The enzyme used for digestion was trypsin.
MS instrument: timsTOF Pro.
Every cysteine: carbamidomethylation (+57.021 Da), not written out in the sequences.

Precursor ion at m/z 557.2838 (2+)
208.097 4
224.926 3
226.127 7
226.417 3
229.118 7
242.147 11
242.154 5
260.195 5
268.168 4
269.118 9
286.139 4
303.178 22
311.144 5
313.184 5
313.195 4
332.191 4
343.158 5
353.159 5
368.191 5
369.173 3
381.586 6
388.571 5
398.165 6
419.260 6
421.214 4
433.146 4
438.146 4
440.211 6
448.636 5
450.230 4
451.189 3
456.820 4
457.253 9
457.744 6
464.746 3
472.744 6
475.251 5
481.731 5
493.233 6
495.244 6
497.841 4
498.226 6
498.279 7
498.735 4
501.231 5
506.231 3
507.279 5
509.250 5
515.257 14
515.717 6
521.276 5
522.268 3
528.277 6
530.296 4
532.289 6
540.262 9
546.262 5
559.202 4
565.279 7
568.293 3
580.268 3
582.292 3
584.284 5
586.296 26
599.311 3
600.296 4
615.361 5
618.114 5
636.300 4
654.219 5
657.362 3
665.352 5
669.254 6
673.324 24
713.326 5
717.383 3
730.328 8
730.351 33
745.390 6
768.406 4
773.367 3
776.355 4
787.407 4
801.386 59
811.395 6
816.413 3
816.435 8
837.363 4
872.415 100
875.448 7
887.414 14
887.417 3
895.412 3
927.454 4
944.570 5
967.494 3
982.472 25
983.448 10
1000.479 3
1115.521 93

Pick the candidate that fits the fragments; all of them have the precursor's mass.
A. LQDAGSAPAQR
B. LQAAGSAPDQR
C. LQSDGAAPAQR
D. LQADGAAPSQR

Best fit: B
Totals of matched b and y ions: 5 for A, 13 for B, 6 for C and 7 for D.

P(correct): 99%
What each peak is:
mz,ion
872.415,y9
801.386,y8
730.351,y7
586.296,y5
982.472,y10-H2O
673.324,y6
303.178,y2
515.257,y4
242.147,b2
983.448,y10-NH3
528.277,b6
811.395,b9
498.226,y4-NH3
713.326,y7-NH3
313.184,b3
582.292,b7-NH3
568.293,y5-H2O
599.311,b7
1000.479,y10